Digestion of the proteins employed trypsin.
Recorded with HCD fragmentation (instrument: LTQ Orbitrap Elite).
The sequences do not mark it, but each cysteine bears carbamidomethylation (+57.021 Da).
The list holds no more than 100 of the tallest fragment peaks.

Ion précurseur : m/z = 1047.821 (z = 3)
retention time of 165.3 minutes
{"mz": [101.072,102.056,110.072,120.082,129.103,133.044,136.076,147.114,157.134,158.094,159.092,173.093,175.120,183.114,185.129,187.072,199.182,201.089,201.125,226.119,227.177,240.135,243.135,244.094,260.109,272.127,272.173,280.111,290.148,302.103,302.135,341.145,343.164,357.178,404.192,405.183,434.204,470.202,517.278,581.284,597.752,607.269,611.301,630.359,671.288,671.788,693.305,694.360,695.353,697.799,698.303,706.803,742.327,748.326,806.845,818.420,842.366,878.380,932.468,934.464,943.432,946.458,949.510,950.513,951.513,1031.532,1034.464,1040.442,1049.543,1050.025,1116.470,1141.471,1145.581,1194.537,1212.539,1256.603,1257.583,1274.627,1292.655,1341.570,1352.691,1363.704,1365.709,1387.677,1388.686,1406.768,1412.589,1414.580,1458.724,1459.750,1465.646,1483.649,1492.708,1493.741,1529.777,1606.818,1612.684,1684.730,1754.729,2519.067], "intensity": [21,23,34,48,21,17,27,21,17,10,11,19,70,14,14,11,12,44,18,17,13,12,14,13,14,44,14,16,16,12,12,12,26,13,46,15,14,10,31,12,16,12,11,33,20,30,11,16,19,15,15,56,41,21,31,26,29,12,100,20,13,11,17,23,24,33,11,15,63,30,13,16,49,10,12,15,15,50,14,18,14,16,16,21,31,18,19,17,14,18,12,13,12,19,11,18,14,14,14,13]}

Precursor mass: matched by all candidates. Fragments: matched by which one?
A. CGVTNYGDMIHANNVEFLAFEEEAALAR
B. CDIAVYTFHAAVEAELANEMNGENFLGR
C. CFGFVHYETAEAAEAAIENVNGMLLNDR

(C)

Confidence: confident, 99%
Ions assigned: immonium E 102.056, immonium H 110.072, immonium F 120.082, a(1) 133.044, immonium Y 136.076, int AI-CO 157.134, y(1)-NH3 158.094, int TA 173.093, y(1) 175.120, int AI 185.129, int LL-CO 199.182, int AE 201.089, int LL 227.177, int IE 243.135, int EN 244.094, int AEA 272.127, a(2) 280.111, y(2) 290.148, int ETA 302.135, int ENV 343.164, int IEN 357.178, y(3) 404.192, y(4) 517.278, b(10)-H2O++ 597.752, y(5) 630.359, b(11)++ 671.288, b(11)++ isotope 671.788, y(12)++ 694.360, b(12)-H2O++ 697.799, b(12)-H2O++ isotope 698.303, b(12)++ 706.803, b(13)++ 742.327, b(6) 748.326, b(14)++ 806.845, y(7) 818.420, b(15)++ 842.366, y(8) 932.468, y(9) 1031.532, b(8) 1040.442, b(9) 1141.471, y(10) 1145.581, b(10) 1212.539, y(11)-H2O 1256.603, y(11)-NH3 1257.583, y(11) 1274.627, b(11) 1341.570, b(12) 1412.589, y(13) 1458.724, b(13)-H2O 1465.646, b(13) 1483.649, y(14) 1529.777, b(14) 1612.684, b(16) 1754.729